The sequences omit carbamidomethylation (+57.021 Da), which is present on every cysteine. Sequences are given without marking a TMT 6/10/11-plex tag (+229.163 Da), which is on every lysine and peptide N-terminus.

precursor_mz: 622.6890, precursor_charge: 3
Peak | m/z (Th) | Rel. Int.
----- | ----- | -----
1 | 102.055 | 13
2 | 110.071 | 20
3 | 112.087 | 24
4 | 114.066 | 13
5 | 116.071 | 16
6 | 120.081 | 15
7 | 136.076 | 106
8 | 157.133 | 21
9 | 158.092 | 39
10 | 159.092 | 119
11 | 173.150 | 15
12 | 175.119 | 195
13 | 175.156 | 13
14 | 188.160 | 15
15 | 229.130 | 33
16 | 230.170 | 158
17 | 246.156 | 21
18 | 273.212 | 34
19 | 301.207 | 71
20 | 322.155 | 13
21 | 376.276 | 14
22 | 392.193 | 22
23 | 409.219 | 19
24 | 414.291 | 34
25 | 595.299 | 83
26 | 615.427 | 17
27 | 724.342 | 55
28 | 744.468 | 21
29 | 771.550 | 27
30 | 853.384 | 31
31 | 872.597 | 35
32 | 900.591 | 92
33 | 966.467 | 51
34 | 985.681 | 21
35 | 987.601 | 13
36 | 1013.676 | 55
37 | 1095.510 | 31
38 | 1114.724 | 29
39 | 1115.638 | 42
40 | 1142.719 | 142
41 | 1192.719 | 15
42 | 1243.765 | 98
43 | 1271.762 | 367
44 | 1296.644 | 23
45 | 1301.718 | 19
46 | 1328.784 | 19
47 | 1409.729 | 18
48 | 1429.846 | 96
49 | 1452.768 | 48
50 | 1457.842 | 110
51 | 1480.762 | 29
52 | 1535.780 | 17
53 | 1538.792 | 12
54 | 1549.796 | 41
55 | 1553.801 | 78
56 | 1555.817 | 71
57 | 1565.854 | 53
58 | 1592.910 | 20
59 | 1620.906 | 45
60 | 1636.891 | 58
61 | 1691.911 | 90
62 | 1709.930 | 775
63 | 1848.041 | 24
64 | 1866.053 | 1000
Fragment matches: {"175.119": "y1", "246.156": "y2", "409.219": "y3", "595.299": "y4", "724.342": "y5", "853.384": "y6", "966.467": "y7", "1095.510": "y8", "1452.768": "y9", "1565.854": "y10", "301.207": "b1", "414.291": "b2", "771.550": "b3", "900.591": "b4", "1013.676": "b5", "1142.719": "b6", "1271.762": "b7", "1457.842": "b8", "1620.906": "b9", "158.092": "y1-NH3", "229.130": "y2-NH3", "392.193": "y3-NH3", "273.212": "a1", "872.597": "a4", "985.681": "a5", "1114.724": "a6", "1243.765": "a7", "1429.846": "a8", "1592.910": "a9", "1866.053": "precursor", "102.055": "imm E", "112.087": "imm R-NH3", "136.076": "imm Y", "159.092": "imm W", "230.170": "whole tag"}
Likeliest peptide: AIKELEEWYAR
Posterior probability: 0.99
Alternative assignments: none
Mods: only the fixed ones; Share of listed intensity explained: 69%; Bond coverage: 10 of 10; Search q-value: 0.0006

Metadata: Source organism: Homo sapiens. The sample: material: esophageal biopsy; multiplexed: Barrett's esophagus, paired adjacent normal and non-Barrett's control biopsies. The protein sample was treated with trypsin for digestion. Acquisition was done on Q Exactive HF-X. Where isotope peaks gave a fragment's charge, it was converted to its singly charged m/z.